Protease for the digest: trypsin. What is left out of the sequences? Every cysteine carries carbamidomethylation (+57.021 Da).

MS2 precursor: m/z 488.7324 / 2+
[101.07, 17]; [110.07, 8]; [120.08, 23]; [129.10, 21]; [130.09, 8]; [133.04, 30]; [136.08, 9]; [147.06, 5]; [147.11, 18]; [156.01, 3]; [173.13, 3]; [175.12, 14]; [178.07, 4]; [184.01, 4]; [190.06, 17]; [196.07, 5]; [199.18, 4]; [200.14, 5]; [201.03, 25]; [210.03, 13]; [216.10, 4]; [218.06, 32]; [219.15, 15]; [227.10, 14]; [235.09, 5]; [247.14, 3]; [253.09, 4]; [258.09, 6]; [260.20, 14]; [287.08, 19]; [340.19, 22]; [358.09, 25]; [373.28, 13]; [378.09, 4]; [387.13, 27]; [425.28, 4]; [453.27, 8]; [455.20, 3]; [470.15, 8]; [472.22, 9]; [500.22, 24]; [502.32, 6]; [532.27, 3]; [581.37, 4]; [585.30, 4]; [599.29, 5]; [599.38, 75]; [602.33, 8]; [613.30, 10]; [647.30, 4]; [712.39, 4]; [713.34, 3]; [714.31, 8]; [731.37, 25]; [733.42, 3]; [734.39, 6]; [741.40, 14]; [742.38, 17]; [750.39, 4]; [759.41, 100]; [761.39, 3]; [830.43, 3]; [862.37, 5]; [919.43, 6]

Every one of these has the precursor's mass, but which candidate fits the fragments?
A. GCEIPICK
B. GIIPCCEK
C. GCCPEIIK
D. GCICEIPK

Which one? C, GCCPEIIK. In terms of matched b and y ions, the counts are 4 for A, 2 for B, 9 for C and 4 for D.

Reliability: secure
Ion assignments: y1-H2O = 129.10, y1-NH3 = 130.09, immonium C(cam) = 133.04, y1 = 147.11, a2 = 190.06, b2 = 218.06, internal PE = 227.10, internal CP = 258.09, y2 = 260.20, internal PEI = 340.19, y3 = 373.28, b3 = 378.09, internal CPE = 387.13, internal PEII = 453.27, internal CPEI = 500.22, y4 = 502.32, y5-H2O = 581.37, y5 = 599.38, y6-H2O = 741.40, y6-NH3 = 742.38, y6 = 759.41, y7 = 919.43